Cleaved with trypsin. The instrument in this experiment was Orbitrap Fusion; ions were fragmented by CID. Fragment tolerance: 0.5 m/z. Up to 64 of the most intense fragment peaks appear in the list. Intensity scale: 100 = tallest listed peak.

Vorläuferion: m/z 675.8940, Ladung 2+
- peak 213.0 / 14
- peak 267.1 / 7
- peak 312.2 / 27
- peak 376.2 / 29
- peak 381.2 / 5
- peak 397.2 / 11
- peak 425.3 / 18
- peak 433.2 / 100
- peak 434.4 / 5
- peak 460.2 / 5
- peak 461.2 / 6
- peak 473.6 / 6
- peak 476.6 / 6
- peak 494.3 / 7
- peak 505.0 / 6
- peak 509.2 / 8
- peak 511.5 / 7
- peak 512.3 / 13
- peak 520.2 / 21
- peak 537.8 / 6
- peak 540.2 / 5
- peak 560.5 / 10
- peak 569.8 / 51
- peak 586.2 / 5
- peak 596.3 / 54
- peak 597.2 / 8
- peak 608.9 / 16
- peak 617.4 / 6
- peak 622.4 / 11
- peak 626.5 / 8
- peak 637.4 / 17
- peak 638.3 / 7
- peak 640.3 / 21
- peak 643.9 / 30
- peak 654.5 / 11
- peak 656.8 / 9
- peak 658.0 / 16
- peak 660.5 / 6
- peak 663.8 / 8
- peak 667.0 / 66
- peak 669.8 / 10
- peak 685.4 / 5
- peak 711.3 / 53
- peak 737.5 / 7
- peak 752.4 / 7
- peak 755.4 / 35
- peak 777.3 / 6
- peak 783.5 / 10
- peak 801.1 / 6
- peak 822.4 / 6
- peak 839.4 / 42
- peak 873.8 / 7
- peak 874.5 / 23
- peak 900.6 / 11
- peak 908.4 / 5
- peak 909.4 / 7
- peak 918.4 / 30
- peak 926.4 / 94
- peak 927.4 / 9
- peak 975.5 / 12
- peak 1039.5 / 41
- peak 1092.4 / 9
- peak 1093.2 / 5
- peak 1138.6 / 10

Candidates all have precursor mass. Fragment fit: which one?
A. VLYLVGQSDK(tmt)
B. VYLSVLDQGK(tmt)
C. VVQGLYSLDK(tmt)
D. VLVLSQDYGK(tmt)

Answer: D
Matches among the b and y ions: 6 for A, 5 for B, 4 for C and 19 for D.

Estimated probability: 99%
Annotated peaks:
m/z 213.0: b2
m/z 312.2: b3
m/z 376.2: y1
m/z 397.2: a4
m/z 425.3: b4
m/z 433.2: y2
m/z 434.4: y2 isotope
m/z 494.3: b5-18
m/z 512.3: b5
m/z 520.2: y7(2+)
m/z 569.8: y8(2+)
m/z 596.3: y3
m/z 597.2: y3 isotope
m/z 622.4: b6-18
m/z 626.5: y9(2+)
m/z 640.3: b6
m/z 667.0: parent-18(2+)
m/z 711.3: y4
m/z 737.5: b7-18
m/z 755.4: b7
m/z 822.4: y5-17
m/z 839.4: y5
m/z 908.4: y6-18
m/z 909.4: y6-17
m/z 918.4: b8
m/z 926.4: y6
m/z 927.4: y6 isotope
m/z 975.5: b9
m/z 1039.5: y7
m/z 1138.6: y8